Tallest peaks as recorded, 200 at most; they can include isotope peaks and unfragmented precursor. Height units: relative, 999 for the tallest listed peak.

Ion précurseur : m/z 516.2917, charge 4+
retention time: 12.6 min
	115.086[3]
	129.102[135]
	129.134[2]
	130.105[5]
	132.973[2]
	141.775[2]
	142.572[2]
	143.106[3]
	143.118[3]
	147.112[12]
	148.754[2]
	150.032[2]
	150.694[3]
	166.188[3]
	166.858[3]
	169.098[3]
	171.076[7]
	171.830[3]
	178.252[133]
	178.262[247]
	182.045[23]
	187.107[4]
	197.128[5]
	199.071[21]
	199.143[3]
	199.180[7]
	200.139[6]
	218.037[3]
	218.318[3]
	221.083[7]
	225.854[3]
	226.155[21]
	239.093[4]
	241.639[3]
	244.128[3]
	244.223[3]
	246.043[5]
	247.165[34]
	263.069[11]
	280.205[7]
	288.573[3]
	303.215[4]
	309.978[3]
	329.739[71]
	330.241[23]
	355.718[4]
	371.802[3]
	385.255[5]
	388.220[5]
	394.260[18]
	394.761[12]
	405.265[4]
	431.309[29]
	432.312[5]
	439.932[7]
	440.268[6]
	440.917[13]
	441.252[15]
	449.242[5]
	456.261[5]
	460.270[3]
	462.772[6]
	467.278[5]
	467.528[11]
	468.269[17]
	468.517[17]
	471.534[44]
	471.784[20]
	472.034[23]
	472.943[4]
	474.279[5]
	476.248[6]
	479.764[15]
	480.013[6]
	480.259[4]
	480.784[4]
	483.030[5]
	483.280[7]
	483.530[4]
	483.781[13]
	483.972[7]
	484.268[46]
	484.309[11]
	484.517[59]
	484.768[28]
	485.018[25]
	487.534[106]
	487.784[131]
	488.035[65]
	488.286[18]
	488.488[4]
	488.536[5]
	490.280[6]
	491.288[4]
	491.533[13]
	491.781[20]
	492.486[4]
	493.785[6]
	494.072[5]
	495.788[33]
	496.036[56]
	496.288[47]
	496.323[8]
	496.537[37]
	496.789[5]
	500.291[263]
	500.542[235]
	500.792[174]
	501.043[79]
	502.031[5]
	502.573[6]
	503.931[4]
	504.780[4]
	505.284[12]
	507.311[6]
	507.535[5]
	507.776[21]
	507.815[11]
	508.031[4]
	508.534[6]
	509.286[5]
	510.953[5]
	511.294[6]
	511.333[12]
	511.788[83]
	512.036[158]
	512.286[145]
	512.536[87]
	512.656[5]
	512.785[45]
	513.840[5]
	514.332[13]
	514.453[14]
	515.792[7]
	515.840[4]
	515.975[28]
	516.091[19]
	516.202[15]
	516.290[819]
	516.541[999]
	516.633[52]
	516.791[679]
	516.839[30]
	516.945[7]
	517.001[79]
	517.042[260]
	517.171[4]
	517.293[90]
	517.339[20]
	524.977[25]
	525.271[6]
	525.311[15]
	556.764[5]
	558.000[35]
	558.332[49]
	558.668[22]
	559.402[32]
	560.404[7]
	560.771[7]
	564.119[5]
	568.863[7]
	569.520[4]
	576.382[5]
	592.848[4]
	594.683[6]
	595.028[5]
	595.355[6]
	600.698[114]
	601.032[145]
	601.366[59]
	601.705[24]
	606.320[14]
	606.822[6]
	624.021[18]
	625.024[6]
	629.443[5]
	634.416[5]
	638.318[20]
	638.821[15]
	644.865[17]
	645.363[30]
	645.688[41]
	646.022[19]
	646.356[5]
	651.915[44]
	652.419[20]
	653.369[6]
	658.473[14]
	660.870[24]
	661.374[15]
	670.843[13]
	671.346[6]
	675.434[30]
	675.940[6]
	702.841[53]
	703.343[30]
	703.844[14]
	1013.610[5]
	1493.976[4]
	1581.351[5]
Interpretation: DM[+15.9949]KVRKSSTPEEVKKRK
Certainty: near certain
Theoretical neutral mass: 2061.1365 Da; Explained intensity: 68%; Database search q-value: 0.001; Organism: Homo sapiens; Measured neutral mass: 2061.138 Da; Order not fixed by the main ion series: S7-T9, P10-E11
Identified fragments:
129.102 y1-H2O
130.105 y1-H2O iso1
147.112 y1
199.071 b2-CH4SO
263.069 b2
280.205 y4^2+
303.215 y2
329.739 y5^2+
330.241 y5^2+ iso1
385.255 y6-H2O^2+
394.260 y6^2+
394.761 y6^2+ iso1
431.309 y3
432.312 y3 iso1
472.943 y12^3+
487.534 y16^4+
487.784 y16^4+ iso1
488.035 y16^4+ iso2
488.286 y16^4+ iso3
500.291 precursor-CH4SO^4+
500.542 precursor-CH4SO^4+ iso1
500.792 precursor-CH4SO^4+ iso2
501.043 precursor-CH4SO^4+ iso3
507.311 y8^2+
511.788 precursor-H2O^4+
512.036 precursor-NH3^4+
512.286 precursor-NH3^4+ iso1
512.536 precursor-NH3^4+ iso2
512.785 precursor-NH3^4+ iso3
516.290 precursor^4+
516.541 precursor^4+ iso1
516.791 precursor^4+ iso2
524.977 y13^3+
525.271 b9^2+
525.311 y13^3+ iso1
558.000 y14^3+
558.332 y14^3+ iso1
558.668 y14^3+ iso2
559.402 y4
560.404 y4 iso1
600.698 y15^3+
601.032 y15^3+ iso1
601.366 y15^3+ iso2
601.705 y15^3+ iso3
638.318 b11^2+
638.821 b11^2+ iso1
644.865 y11^2+
658.473 y5
702.841 b12^2+
703.343 b12^2+ iso1
703.844 b12^2+ iso2
1013.610 y8

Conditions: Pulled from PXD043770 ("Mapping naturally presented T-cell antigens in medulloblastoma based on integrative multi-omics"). In terms of species, the sample is from Homo sapiens. Recorded for this sample: material: brain tumor tissue; clinical group: medulloblastoma; extract: HLA class II immunoprecipitation (Tü39 and L243). Sample preparation did not include digestion with a protease. Measured on Orbitrap Fusion Lumos (HCD).